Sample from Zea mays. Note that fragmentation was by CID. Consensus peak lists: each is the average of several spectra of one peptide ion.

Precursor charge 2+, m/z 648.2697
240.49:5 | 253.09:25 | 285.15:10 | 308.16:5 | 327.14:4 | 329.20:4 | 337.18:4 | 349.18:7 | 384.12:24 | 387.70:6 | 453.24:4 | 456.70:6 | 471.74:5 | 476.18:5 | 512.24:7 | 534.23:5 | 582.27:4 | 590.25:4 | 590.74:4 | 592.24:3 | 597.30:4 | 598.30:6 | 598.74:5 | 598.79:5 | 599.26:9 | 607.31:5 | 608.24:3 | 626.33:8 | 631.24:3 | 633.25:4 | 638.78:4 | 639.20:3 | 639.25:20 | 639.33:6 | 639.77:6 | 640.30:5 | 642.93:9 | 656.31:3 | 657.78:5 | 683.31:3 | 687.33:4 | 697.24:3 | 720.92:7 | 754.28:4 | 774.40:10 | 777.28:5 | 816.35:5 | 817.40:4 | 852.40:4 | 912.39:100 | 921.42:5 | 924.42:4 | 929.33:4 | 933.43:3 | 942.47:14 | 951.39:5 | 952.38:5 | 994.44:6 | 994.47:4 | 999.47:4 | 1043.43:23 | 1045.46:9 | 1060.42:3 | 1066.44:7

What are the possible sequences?
- DHMPTDSYSSR, 0.99

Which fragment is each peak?
b2 at 253.09, y3 at 349.18, b3 at 384.12, y8^2 at 456.70, y4 at 512.24, y10^2 at 590.74, y5 at 599.26, p-H2O^2 at 639.25, p-NH3^2 at 639.77, b6 at 697.24, y8 at 912.39, b8-H2O at 929.33, y9 at 1043.43

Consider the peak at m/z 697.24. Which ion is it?
m/z 697.24 is b6: the first 6 residues (DHMPTD), charge 1+.

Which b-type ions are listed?
b2, b3 and b6.

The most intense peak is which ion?
m/z 912.39 is assigned as y8, that is, the last 8 residues (PTDSYSSR), charge 1+.

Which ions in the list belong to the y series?
y3, y4, y5, y8, y9 and y10.